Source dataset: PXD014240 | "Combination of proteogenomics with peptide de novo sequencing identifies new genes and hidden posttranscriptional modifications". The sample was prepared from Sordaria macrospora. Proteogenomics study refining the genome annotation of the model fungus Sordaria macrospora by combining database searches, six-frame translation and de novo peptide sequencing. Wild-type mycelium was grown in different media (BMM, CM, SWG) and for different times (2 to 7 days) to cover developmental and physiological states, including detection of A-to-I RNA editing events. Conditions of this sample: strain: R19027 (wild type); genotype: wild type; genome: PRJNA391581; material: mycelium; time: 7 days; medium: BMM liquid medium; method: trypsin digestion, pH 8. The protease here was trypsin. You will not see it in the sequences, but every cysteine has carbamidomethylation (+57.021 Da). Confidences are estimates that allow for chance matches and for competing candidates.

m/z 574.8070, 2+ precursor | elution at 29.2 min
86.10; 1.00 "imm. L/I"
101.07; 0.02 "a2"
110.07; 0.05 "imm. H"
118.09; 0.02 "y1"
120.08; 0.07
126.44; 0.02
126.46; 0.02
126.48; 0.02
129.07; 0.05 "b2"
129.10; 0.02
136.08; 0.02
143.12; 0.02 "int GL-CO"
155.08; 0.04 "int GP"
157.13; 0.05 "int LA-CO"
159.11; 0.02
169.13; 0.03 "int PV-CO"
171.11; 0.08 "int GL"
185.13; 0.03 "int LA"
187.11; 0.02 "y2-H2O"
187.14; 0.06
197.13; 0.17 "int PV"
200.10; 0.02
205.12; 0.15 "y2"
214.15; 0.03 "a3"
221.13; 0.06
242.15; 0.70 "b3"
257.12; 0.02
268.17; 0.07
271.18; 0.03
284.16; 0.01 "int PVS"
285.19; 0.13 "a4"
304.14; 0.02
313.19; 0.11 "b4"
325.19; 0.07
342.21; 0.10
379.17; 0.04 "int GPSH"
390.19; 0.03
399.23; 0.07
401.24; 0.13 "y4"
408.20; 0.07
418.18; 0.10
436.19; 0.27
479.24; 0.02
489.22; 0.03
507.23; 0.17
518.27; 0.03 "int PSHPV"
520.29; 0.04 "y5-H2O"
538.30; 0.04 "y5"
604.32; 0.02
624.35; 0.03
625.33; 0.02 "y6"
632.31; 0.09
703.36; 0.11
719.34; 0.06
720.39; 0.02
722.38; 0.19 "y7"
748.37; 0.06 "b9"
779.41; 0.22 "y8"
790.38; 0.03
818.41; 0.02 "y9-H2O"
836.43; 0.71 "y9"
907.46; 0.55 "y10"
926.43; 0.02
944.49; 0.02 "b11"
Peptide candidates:
* AGLAGGPSHPVSV (prob. 99%)
Precursor mass error: +0.8 ppm
Bond coverage: 10 of 12
Organism: Sordaria macrospora
Measured neutral mass: 1147.599 Da
Specificity: one end was not made by the enzyme
Residues the ladder does not order: A1-G2, P10-V11